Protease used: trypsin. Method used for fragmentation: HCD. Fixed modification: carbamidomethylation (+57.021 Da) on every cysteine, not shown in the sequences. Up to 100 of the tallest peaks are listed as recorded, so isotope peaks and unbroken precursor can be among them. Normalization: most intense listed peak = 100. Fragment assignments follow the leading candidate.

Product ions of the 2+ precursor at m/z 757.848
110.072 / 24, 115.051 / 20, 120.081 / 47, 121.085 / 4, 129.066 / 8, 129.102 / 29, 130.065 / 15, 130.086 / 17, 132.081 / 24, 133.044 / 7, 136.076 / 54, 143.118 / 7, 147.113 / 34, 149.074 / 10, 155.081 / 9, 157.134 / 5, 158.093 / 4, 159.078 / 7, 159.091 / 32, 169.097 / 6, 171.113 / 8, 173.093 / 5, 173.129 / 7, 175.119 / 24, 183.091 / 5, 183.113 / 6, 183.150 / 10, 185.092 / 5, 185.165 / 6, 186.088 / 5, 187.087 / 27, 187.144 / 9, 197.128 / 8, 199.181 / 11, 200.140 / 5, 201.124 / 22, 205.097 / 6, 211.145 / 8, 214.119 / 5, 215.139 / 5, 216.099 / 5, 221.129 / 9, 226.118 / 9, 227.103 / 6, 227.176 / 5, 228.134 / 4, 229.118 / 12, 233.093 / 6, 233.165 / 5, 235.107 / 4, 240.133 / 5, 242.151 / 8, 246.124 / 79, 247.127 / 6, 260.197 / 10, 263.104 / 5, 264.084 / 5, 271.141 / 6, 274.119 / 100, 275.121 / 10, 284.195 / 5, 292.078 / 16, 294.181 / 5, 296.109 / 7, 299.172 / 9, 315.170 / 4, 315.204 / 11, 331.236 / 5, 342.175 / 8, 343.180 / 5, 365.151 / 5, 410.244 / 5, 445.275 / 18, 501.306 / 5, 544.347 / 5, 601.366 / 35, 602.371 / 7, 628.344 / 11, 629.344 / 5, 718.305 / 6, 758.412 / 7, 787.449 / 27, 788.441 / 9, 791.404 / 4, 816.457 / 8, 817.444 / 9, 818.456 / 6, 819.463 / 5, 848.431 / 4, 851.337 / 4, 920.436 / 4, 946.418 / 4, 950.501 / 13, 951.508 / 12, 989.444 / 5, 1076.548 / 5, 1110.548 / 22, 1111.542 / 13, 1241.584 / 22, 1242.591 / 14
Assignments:
y1 147.113
y2 260.197
y3 331.236
y4 445.275
y5 544.347
y6 601.366
y7 787.449
y8 950.501
y9 1110.548
y10 1241.584
b2 274.119
y1-H2O 129.102
y1-NH3 130.086
a2 246.124
int(NA-CO) 158.093
int(NA) 186.088
int(VN) 214.119
int(MC-CO) 264.084
int(GVN) 271.141
int(MC) 292.078
int(NAL) 299.172
int(GVNA) 342.175
imm(C(cam)) 133.044
imm(Y) 136.076
imm(W) 159.091
a2 M+1 247.127
b2 M+1 275.121
y6 M+1 602.371
y8 M+1 951.508
y9 M+1 1111.542
y10 M+1 1242.591
Call: SWMCYWGVNALK
Chance of being right: 99%
Theoretical neutral mass: 1513.6846 Da
Explained intensity: 51%
Bond coverage: 10 of 11
Neutral mass: 1513.681 Da
Order not fixed by the main ion series: S1-W2